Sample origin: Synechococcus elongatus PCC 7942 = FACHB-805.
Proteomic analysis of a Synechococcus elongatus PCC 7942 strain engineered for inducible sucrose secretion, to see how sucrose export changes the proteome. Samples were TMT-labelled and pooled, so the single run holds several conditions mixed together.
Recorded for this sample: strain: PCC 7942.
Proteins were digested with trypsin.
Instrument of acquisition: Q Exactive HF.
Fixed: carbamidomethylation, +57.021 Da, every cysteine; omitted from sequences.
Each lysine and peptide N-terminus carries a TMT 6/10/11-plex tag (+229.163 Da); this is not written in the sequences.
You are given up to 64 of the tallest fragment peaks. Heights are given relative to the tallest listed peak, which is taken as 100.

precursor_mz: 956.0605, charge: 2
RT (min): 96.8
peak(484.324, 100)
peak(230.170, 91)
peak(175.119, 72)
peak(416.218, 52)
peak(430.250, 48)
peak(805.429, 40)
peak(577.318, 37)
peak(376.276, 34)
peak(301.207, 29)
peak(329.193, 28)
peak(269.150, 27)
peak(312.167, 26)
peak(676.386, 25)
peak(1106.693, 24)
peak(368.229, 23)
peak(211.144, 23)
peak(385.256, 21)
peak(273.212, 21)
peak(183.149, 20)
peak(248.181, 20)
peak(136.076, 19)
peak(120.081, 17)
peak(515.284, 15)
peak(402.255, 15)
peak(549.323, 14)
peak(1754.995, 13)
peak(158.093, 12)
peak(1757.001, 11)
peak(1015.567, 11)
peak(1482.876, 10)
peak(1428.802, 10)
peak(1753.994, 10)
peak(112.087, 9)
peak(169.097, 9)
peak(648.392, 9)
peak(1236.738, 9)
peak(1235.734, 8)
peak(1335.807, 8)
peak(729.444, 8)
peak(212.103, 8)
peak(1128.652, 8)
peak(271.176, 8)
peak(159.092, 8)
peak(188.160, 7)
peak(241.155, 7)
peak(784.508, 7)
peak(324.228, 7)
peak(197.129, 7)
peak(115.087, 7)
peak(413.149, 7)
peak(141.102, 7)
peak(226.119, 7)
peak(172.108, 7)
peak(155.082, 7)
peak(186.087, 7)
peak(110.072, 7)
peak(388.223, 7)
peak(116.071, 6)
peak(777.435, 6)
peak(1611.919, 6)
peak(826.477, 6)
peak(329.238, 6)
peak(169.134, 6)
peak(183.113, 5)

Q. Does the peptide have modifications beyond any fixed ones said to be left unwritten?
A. No modification to report.

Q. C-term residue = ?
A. Residue: arginine (R).

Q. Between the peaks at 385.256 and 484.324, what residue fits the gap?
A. The observed gap, 99.068, agrees with the residue mass of valine (V), 99.068.

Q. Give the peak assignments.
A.
ion	m/z
y1 +R	175.119
y3 +PL	385.256
y4 +V	484.324
y10	1106.693
y11 +E	1235.734
b1 +A	301.207
b2 +E	430.250
b3 +F	577.318
b4 +V	676.386
b5 +E	805.429
b7 +PL	1015.567
b8 +L	1128.652
y1-NH3	158.093
y2-NH3	271.176
y3-NH3	368.229
a1	273.212
a2	402.255
a3	549.323
a4	648.392
a5	777.435
internal VP-CO	169.134
internal PL-CO	183.149
internal VP	197.129
internal PL	211.144
internal PLL	324.228
imm R-NH3	112.087
imm F	120.081
intact tag	230.170
y11 13C	1236.738

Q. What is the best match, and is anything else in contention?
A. AEFVEPLLLADVPLR
Conf.: 99%

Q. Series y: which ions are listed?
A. y1, y3, y4, y10 and y11.

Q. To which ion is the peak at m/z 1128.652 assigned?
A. At m/z 1128.652 the ion is b8, which denotes the first 8 residues (AEFVEPLL), charge 1+.